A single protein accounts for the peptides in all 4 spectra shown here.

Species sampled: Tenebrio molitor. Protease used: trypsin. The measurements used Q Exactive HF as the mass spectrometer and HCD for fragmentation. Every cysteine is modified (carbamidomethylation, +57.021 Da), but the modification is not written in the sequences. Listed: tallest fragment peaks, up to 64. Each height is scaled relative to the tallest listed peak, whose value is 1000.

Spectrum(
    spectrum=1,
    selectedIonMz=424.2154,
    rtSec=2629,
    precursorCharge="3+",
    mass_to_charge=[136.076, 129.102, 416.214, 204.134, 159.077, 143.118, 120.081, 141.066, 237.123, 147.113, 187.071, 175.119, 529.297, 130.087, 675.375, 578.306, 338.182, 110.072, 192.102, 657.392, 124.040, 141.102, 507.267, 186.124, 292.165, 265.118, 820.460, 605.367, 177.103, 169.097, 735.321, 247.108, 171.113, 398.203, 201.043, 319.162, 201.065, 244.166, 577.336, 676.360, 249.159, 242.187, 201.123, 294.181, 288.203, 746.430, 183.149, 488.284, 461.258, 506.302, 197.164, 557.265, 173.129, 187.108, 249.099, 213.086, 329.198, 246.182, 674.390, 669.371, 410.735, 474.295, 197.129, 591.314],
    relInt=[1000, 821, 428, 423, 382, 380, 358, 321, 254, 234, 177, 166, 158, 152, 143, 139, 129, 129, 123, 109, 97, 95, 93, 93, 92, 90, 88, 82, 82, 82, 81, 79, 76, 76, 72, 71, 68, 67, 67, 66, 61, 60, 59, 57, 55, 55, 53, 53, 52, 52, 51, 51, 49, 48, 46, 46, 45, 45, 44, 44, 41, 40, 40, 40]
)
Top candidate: GEYTYKLPDGK
Confidence: almost certain, 99%
Next best: -
Peak labels: imm Y = 136.08; y1-H2O = 129.10; y4 = 416.21; y2 = 204.13; a2 = 159.08; y1 = 147.11; b2 = 187.07; y5 = 529.30; y1-NH3 = 130.09; y6 = 657.39; y2-H2O = 186.12; y7 = 820.46; y4-H2O = 398.20; y3 = 319.16; y8++ = 461.26; y2-NH3 = 187.11; y6++ = 329.20; y7++ = 410.74

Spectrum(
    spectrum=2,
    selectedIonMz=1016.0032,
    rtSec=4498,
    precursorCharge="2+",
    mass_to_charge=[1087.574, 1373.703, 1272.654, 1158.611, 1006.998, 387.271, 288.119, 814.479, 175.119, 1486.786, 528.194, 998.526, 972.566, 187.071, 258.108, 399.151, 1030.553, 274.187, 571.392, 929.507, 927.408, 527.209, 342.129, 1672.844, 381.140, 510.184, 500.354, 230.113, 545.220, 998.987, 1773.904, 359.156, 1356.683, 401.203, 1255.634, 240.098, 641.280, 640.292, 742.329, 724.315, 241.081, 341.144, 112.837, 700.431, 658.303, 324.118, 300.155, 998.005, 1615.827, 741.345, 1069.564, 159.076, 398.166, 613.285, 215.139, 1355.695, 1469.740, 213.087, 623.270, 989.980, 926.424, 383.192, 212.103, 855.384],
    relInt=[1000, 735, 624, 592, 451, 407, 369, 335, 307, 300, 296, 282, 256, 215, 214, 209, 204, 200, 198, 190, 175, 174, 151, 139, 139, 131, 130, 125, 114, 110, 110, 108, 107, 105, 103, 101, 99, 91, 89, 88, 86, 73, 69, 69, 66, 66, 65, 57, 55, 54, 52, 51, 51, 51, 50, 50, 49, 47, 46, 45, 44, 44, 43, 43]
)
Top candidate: QETGELTNAGTDNEAIIVR
Confidence: almost certain, 99%
Next best: -
Peak labels: y10 = 1087.57; y13 = 1373.70; y12 = 1272.65; y11 = 1158.61; p-H2O++ = 1007.00; y3 = 387.27; internal-ETG = 288.12; y7 = 814.48; y1 = 175.12; y14 = 1486.79; b5-NH3 = 528.19; internal-GE = 187.07; b2 = 258.11; b4-NH3 = 399.15; y9 = 1030.55; y2 = 274.19; y5 = 571.39; y8 = 929.51; b9-NH3 = 927.41; b5-H2O = 527.21; b3-NH3 = 342.13; y16 = 1672.84; y4 = 500.35; a2 = 230.11; b5 = 545.22; y17 = 1773.90; b3 = 359.16; y13-NH3 = 1356.68; internal-TGEL = 401.20; y12-NH3 = 1255.63; b2-H2O = 240.10; b6-NH3 = 641.28; b6-H2O = 640.29; b7-NH3 = 742.33; b2-NH3 = 241.08; b3-H2O = 341.14; y6 = 700.43; b6 = 658.30; internal-GEL = 300.16; y15 = 1615.83; b7-H2O = 741.35; y10-H2O = 1069.56; internal-TG = 159.08; b4-H2O = 398.17; internal-LT = 215.14; y13-H2O = 1355.70; b9-H2O = 926.42; b8-H2O = 855.38

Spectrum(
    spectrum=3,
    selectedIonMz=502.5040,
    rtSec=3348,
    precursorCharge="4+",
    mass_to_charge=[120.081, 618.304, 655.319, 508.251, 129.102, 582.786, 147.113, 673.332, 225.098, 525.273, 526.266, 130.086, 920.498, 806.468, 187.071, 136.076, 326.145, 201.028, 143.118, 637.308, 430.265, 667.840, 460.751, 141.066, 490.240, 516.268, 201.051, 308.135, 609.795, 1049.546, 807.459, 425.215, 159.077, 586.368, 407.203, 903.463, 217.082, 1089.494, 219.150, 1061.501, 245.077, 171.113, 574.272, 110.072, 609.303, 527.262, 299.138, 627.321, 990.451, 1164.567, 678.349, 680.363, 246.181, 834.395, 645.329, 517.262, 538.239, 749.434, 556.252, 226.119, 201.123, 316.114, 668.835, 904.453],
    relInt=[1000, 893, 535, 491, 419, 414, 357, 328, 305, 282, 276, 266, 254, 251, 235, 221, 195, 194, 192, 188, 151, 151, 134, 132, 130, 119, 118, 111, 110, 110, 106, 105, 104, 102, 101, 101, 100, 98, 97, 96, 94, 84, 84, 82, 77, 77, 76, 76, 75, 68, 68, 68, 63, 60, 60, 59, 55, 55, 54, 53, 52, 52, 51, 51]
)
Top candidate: SHTVTFVADENGYRPSVK
Confidence: almost certain, 99%
Next best: -
Peak labels: imm F = 120.08; y11++ = 618.30; b6-H2O = 655.32; b5-H2O = 508.25; y1-H2O = 129.10; y10++ = 582.79; y1 = 147.11; b6 = 673.33; b2 = 225.10; y9++ = 525.27; b5 = 526.27; y1-NH3 = 130.09; y8 = 920.50; internal-AD = 187.07; imm Y = 136.08; b3 = 326.15; internal-VA-CO = 143.12; y4 = 430.27; y12++ = 667.84; y8++ = 460.75; y9-H2O++ = 516.27; b3-H2O = 308.14; y11-NH3++ = 609.80; y9 = 1049.55; b4 = 425.22; internal-AD-CO = 159.08; y5 = 586.37; b4-H2O = 407.20; y8-NH3 = 903.46; internal-DE-CO = 217.08; internal-DE = 245.08; internal-VA = 171.11; y10-NH3++ = 574.27; imm H = 110.07; y11-H2O++ = 609.30; y10 = 1164.57; y2 = 246.18; y6 = 749.43; internal-TV = 201.12; internal-ADE = 316.11

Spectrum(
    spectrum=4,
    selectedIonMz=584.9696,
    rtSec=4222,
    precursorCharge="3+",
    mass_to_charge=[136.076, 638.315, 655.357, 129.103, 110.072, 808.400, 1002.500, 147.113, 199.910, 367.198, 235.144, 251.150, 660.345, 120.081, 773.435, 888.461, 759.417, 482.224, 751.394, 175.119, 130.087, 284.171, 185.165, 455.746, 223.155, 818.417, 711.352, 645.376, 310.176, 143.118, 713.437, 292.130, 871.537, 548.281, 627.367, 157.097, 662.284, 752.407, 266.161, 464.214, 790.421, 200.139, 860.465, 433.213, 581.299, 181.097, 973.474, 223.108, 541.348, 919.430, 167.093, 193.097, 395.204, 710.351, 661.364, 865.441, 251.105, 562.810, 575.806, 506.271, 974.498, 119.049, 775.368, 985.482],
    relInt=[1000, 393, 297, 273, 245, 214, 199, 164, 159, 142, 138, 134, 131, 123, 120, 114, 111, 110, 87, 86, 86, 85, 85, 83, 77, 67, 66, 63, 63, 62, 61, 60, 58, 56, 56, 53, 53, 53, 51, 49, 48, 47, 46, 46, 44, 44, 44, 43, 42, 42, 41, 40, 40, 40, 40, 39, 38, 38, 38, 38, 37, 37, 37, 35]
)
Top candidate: IVRFENENIGVDGYK
Confidence: almost certain, 99%
Next best: -
Peak labels: imm Y = 136.08; y6 = 638.32; y1-H2O = 129.10; b8 = 1002.50; y1 = 147.11; y3 = 367.20; imm F = 120.08; b7 = 888.46; b6 = 759.42; y4 = 482.22; y7 = 751.39; y1-NH3 = 130.09; a2 = 185.17; b5 = 645.38; y2 = 310.18; b5-H2O = 627.37; internal-GV = 157.10; y4-H2O = 464.21; a7 = 860.47; y5 = 581.30; y8 = 865.44; b8-NH3 = 985.48

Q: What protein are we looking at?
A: Uncharacterized protein (GEV33_010524, A0A8J6HDV0).